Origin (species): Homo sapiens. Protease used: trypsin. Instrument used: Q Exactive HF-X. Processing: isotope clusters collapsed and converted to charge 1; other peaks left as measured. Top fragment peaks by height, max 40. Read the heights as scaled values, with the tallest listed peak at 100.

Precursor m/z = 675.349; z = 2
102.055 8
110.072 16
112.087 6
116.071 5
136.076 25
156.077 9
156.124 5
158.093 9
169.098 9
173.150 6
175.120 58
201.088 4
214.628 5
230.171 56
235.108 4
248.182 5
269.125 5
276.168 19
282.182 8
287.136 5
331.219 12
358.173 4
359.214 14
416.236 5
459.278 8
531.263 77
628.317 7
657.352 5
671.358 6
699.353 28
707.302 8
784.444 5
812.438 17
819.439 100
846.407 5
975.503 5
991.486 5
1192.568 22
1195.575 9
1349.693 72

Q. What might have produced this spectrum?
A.
1. [TMT6plex]-EGDPAIYAER - 99%

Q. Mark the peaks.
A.
102.055,Imm-E
112.087,Imm-R-NH3
136.076,Imm-Y
158.093,y1-NH3
169.098,int PA
175.120,y1
201.088,int AE
230.171,intact tag
235.108,int YA
282.182,int PAI
287.136,y2-NH3
331.219,a1
358.173,y3-NH3
359.214,b1
416.236,b2
531.263,b3
628.317,b4
671.358,a5
699.353,b5
784.444,a6
812.438,b6
819.439,y7
975.503,b7
991.486,y9
1349.693,prec

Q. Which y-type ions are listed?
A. y1, y7 and y9.